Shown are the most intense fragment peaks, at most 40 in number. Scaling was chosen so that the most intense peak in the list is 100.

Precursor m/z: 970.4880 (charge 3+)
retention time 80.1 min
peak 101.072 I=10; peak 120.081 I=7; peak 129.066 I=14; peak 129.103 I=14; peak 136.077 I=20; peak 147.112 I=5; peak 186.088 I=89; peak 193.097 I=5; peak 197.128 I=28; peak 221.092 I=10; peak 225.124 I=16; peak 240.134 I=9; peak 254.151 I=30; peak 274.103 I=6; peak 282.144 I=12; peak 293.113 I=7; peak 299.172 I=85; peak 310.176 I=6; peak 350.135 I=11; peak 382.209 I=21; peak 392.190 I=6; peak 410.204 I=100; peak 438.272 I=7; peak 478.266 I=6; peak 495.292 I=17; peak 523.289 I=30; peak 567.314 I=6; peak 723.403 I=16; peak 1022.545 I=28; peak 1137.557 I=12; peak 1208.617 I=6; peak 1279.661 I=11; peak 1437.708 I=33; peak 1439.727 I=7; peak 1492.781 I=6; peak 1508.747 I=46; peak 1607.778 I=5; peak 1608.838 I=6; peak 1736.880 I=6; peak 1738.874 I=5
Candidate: (-17.03)-QIGQILTSEGYEVAGTAADGLEGVEKYK (prob. 0.99)
PTMs: cyclisation to pyroglutamate on the N-terminus
Elemental formula: C128H201N31O46
Calculated monoisotopic mass: 2908.4342 Da
Error: +2.7 ppm
Matched intensity: 92%
Bonds covered: 15 of 27
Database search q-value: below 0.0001
Observed mass: 2908.442 Da
Order not shown by the fragments: Q1-I2, L6-Y11, E12-V13, G15-T16, A18-D19, G20-E22, G23-V24
Assigned peaks:
peak 101.072 I=10 = immonium Q; peak 120.081 I=7 = ?; peak 129.066 I=14 = int(AG); peak 129.103 I=14 = y1-H2O; peak 136.077 I=20 = immonium Y; peak 147.112 I=5 = y1; peak 186.088 I=89 = int(GQ); peak 193.097 I=5 = int(GY-CO); peak 197.128 I=28 = a2; peak 221.092 I=10 = int(GY); peak 225.124 I=16 = b2; peak 240.134 I=9 = ?; peak 254.151 I=30 = a3; peak 274.103 I=6 = int(SEG); peak 282.144 I=12 = b3; peak 293.113 I=7 = int(YE); peak 299.172 I=85 = int(IGQ); peak 310.176 I=6 = y2; peak 350.135 I=11 = int(EGY); peak 382.209 I=21 = a4; peak 392.190 I=6 = b4-H2O; peak 410.204 I=100 = b4; peak 438.272 I=7 = y3; peak 478.266 I=6 = ?; peak 495.292 I=17 = a5; peak 523.289 I=30 = b5; peak 567.314 I=6 = y4; peak 723.403 I=16 = y6; peak 1022.545 I=28 = y9; peak 1137.557 I=12 = ?; peak 1208.617 I=6 = y11; peak 1279.661 I=11 = y12; peak 1437.708 I=33 = y14; peak 1439.727 I=7 = ?; peak 1492.781 I=6 = ?; peak 1508.747 I=46 = y15; peak 1607.778 I=5 = ?; peak 1608.838 I=6 = ?; peak 1736.880 I=6 = y17; peak 1738.874 I=5 = ?

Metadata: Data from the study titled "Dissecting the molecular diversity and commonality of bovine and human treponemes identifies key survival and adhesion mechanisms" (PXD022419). Recorded for this sample: material: cell pellet. The protease used was trypsin. The instrument in this experiment was Q Exactive.